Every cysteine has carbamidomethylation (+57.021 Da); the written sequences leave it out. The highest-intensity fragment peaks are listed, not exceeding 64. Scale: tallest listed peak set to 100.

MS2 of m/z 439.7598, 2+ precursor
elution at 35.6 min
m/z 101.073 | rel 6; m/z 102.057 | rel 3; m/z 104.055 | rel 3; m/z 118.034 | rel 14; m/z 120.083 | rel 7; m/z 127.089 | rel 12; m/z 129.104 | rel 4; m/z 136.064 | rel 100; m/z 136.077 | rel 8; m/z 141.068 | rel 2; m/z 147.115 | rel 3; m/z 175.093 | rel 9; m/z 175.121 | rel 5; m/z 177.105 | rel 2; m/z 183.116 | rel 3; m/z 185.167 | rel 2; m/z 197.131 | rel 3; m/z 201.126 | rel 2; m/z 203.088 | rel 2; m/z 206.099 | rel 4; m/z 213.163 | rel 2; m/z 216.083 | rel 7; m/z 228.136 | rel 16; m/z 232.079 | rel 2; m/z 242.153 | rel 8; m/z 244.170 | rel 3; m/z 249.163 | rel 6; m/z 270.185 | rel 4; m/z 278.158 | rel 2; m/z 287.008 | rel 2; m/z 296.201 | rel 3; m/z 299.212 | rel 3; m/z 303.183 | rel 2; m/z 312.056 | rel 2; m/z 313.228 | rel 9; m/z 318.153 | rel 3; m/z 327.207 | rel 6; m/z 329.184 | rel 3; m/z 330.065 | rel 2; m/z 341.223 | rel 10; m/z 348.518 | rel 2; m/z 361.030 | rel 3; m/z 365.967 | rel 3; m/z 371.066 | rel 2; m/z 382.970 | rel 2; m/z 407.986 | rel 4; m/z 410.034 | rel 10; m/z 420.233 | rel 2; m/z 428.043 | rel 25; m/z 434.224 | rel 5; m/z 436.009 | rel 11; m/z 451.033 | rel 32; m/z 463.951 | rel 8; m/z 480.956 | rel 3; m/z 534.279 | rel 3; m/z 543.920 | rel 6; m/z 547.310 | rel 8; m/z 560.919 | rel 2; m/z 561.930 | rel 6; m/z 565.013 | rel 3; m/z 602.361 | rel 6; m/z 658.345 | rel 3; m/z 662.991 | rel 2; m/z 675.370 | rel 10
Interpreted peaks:
y1	147.115
y2	244.170
y6	602.361
a2	249.163
Y immonium	136.077
Best match: YIASISPK (prob. 90%)
Modifications: none; Elemental formula: C41H67N9O12; Monoisotopic mass: 877.4909 Da; Explained intensity: 6%; Bonds covered: 3 of 7; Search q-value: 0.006; Protein match: Positive regulator of hxlAB expression (Formaldehyde sensing) (hxlR, A0A1D2KQU5); Order not fixed by the main ion series: Y1-I2, A3-S6

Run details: The sample: material: bacterial cells; medium: meat simulation medium; time: exponential growth phase. Peptides were generated by digestion with trypsin. Mass spectrometer: Q Exactive HF-X. Fragmentation method: HCD.